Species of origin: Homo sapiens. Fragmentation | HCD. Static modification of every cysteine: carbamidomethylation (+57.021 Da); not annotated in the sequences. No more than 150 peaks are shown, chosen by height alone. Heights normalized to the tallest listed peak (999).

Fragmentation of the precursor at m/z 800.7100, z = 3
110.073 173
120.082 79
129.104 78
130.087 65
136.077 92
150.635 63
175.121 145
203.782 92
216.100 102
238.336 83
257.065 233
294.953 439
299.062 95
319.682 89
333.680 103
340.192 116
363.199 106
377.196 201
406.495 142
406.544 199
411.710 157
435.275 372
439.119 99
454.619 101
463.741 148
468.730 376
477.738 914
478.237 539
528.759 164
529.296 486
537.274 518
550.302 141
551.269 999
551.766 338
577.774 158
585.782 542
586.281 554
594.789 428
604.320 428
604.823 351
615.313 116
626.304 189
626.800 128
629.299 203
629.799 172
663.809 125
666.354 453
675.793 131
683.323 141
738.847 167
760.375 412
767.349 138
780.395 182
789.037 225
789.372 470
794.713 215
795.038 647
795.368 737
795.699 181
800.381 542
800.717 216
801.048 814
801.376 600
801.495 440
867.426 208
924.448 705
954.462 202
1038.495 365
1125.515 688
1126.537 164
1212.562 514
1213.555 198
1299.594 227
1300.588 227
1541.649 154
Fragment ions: {"175.121": "y(1)", "435.275": "y(3)", "550.302": "y(4)", "780.395": "y(6)", "867.426": "y(7)", "924.448": "y(8)", "1038.495": "y(9)", "1125.515": "y(10)", "1212.562": "y(11)", "1299.594": "y(12)", "529.296": "b(4)", "666.354": "b(5)", "333.680": "b(5)++", "377.196": "b(6)++", "954.462": "b(8)", "477.738": "b(8)++", "551.269": "b(9)++", "594.789": "b(10)++", "738.847": "b(13)++", "767.349": "b(14)++", "411.710": "b(7)-H2O++", "468.730": "b(8)-H2O++", "585.782": "b(10)-H2O++", "586.281": "b(10)-NH3++", "629.299": "b(11)-H2O++", "794.713": "parent-H2O+++", "795.038": "parent-NH3+++", "110.073": "H immonium", "120.082": "F immonium", "478.237": "b(8)++ M+1", "551.766": "b(9)++ M+1", "629.799": "b(11)-H2O++ M+1", "795.368": "parent-NH3+++ M+1", "795.699": "parent-NH3+++ M+2", "1213.555": "y(11) M+1", "1300.588": "y(12) M+1"}
Proposed peptide: RQLMHSSNFSSSNGSTEDLFR
Match confidence: 0.99
Modified residues: none
Molecular formula: C99H154N32O36S
Theoretical neutral mass: 2399.0924 Da
Matched intensity: 60%
Cleavages seen: 14 of 20
Source protein: Rab11 family-interacting protein 4 (RAB11FIP4, Q86YS3)
Species: Homo sapiens
Observed mass: 2399.108 Da